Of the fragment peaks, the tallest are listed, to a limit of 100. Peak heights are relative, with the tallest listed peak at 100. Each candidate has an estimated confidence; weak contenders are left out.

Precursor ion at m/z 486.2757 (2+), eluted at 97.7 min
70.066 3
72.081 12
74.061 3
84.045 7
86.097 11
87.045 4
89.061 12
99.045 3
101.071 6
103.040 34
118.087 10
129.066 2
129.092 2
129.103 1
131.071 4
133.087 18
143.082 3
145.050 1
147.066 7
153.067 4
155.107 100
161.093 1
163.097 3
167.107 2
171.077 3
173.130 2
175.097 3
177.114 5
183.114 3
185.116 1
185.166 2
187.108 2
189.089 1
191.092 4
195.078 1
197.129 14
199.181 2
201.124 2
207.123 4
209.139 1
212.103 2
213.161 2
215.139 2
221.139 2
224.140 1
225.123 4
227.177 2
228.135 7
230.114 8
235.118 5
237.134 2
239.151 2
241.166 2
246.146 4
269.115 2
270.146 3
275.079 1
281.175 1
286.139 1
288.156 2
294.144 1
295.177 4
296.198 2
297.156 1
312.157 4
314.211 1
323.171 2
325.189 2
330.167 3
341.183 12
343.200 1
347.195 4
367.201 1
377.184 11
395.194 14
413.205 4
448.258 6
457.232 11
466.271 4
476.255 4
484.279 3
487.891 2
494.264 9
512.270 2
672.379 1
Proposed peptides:
1) (pyro)-QLSTVITQV: 0.99
Elemental formula: C43H74N10O15 | Theoretical neutral mass: 970.5335 Da | Precursor error: +3.4 ppm | Intensity explained: 28% | Backbone bonds with an ion: 7 of 8 | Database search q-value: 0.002 | Protein match: Serine/threonine-protein kinase ATR (ATR, Q13535) | Protein positions: 1748-1756 | Organism: Homo sapiens
Matched peaks: [(72.081, "imm. V"), (74.061, "imm. T"), (84.045, "a1+"), (86.097, "imm. L/I"), (101.071, "imm. Q"), (118.087, "y1+"), (197.129, "a2+"), (225.123, "b2+"), (228.135, "y2-H2O+"), (246.146, "y2+"), (270.146, "internal STV-H2O"), (288.156, "internal STV"), (294.144, "b3-H2O+"), (296.198, "internal TVI-H2O"), (312.157, "b3+"), (314.211, "internal TVI"), (325.189, "internal ITQ-H2O"), (330.167, "y3-NH3+"), (343.200, "internal ITQ"), (347.195, "y3+"), (395.194, "b4-H2O+"), (413.205, "b4+"), (484.279, "a5+"), (494.264, "b5-H2O+"), (512.270, "b5+")]

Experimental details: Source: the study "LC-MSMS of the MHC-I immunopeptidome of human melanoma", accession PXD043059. The sample originates from Homo sapiens. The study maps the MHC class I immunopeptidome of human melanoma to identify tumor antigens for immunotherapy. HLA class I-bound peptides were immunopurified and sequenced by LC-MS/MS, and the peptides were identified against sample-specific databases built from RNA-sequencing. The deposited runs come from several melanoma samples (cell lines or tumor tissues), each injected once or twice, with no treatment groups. Experimental condition: extract: MHC class I immunoprecipitated peptides. Peptides analyzed as is, no protease digest. These spectra were measured on orbitrap.